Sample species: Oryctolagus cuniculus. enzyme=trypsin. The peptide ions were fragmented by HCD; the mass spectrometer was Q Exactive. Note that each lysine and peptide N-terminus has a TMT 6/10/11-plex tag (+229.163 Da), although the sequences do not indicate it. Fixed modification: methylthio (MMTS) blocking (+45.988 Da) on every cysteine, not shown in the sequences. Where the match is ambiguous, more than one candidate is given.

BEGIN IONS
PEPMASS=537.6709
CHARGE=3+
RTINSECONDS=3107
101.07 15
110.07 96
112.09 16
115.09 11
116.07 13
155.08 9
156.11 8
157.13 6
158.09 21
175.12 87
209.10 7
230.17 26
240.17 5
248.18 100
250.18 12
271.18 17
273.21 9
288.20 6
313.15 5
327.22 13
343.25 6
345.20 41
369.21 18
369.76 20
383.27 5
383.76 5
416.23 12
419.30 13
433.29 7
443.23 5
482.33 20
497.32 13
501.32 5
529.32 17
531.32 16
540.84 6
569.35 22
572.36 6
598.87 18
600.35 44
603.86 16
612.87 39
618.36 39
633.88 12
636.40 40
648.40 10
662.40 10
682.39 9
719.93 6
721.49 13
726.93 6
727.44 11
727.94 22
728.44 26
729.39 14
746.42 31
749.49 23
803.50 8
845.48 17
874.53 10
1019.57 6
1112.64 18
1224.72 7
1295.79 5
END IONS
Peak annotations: y1 175.12; y2 288.20; y5 531.32; y6 618.36; y7 746.42; y8 845.48; y11 1112.64; b1 343.25; b2++ 250.18; b4++ 327.22; b5++ 383.76; b6++ 433.29; b7++ 497.32; b8++ 540.84; b9++ 569.35; b10 1224.72; b10++ 612.87; b11++ 662.40; y1-NH3 158.09; y2-NH3 271.18; y7-NH3 729.39; b2-NH3 482.33; b4-NH3 636.40; b5-NH3 749.49; b10-H2O++ 603.86; internal PG 155.08; immonium Q 101.07; immonium R-NH3 112.09; whole tag 230.17
Candidate: LRPGIVQSGSVIR
Certainty: 0.99
Alternatives: none
Elemental formula: C68[13C]4H128N21[15N]O19
Monoisotopic mass: 1609.9831 Da
Error: +4.8 ppm
Organism: Oryctolagus cuniculus
Neutral mass: 1609.991 Da